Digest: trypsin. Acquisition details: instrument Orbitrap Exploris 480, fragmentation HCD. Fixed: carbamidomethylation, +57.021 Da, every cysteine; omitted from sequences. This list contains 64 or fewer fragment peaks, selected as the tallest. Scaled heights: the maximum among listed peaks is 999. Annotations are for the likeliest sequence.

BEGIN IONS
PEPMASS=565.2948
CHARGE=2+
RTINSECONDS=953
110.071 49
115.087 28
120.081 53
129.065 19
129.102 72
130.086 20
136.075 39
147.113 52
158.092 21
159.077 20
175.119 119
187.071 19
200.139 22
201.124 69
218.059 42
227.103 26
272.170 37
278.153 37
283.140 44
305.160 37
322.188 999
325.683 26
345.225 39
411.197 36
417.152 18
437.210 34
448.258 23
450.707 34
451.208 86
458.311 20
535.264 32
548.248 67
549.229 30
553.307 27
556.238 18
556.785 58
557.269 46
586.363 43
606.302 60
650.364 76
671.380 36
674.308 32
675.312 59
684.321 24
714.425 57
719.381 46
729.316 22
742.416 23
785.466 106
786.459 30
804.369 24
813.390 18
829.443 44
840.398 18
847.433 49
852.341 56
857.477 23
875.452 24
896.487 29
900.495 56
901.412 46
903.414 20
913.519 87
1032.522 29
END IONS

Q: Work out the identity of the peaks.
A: y1-NH3 = 158.092; y1 = 175.119; b3 = 283.140; b4 = 411.197; y4 = 535.264; precursor-NH3++ = 556.785; y5 = 606.302; y6 = 719.381; y7-H2O = 829.443; y7 = 847.433; y9 = 1032.522

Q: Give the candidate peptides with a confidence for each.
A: {"PGQQIATCVR": "confident, 99%"}